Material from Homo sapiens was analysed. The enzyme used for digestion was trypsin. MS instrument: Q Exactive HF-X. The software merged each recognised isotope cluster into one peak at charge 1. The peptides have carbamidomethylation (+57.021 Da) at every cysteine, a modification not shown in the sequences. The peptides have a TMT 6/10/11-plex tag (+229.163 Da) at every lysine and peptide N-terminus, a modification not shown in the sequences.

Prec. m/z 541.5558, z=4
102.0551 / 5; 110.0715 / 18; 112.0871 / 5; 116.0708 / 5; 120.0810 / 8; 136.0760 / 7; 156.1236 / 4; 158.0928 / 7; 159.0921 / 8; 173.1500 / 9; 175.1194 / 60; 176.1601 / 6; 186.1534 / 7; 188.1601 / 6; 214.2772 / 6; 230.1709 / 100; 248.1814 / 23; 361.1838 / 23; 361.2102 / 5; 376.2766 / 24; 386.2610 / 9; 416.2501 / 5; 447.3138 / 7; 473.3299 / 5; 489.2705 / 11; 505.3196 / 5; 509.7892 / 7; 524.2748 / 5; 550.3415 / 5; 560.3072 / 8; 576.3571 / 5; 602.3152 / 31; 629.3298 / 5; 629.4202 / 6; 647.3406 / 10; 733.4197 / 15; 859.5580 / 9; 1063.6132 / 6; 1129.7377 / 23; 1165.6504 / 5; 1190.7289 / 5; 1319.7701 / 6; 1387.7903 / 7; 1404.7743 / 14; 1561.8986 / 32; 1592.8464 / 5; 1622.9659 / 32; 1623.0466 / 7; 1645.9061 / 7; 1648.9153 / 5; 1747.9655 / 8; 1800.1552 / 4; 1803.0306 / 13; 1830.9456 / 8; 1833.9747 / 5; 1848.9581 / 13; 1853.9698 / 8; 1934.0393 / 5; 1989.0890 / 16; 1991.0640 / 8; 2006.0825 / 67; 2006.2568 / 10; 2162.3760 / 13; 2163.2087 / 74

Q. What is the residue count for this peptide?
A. Length: 12 residues.

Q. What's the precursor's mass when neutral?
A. Applying (m/z − 1.00728) × 4 yields 2162.194 Da.

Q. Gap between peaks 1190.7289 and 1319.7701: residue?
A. The residue matching the gap of 129.0412 is glutamate (E), residue mass 129.0426.

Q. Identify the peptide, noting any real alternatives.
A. WADLEEKKDADR (confident, 99%)

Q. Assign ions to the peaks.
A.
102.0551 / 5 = imm(E); 110.0715 / 18 = unknown; 112.0871 / 5 = imm(R-NH3); 116.0708 / 5 = unknown; 120.0810 / 8 = unknown; 136.0760 / 7 = unknown; 156.1236 / 4 = unknown; 158.0928 / 7 = y1-NH3; 159.0921 / 8 = imm(W); 173.1500 / 9 = unknown; 175.1194 / 60 = y1; 176.1601 / 6 = unknown; 186.1534 / 7 = unknown; 188.1601 / 6 = unknown; 214.2772 / 6 = unknown; 230.1709 / 100 = whole tag; 248.1814 / 23 = unknown; 361.1838 / 23 = y3; 361.2102 / 5 = unknown; 376.2766 / 24 = unknown; 386.2610 / 9 = unknown; 416.2501 / 5 = b1; 447.3138 / 7 = unknown; 473.3299 / 5 = unknown; 489.2705 / 11 = unknown; 505.3196 / 5 = unknown; 509.7892 / 7 = unknown; 524.2748 / 5 = unknown; 550.3415 / 5 = unknown; 560.3072 / 8 = unknown; 576.3571 / 5 = unknown; 602.3152 / 31 = b3; 629.3298 / 5 = unknown; 629.4202 / 6 = unknown; 647.3406 / 10 = unknown; 733.4197 / 15 = unknown; 859.5580 / 9 = unknown; 1063.6132 / 6 = unknown; 1129.7377 / 23 = unknown; 1165.6504 / 5 = unknown; 1190.7289 / 5 = y6; 1319.7701 / 6 = y7; 1387.7903 / 7 = unknown; 1404.7743 / 14 = unknown; 1561.8986 / 32 = y9; 1592.8464 / 5 = unknown; 1622.9659 / 32 = unknown; 1623.0466 / 7 = unknown; 1645.9061 / 7 = unknown; 1648.9153 / 5 = unknown; 1747.9655 / 8 = y11; 1800.1552 / 4 = unknown; 1803.0306 / 13 = b9; 1830.9456 / 8 = unknown; 1833.9747 / 5 = unknown; 1848.9581 / 13 = unknown; 1853.9698 / 8 = unknown; 1934.0393 / 5 = unknown; 1989.0890 / 16 = b11; 1991.0640 / 8 = unknown; 2006.0825 / 67 = unknown; 2006.2568 / 10 = unknown; 2162.3760 / 13 = unknown; 2163.2087 / 74 = precursor

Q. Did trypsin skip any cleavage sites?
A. It contains 2, located after K7 and K8.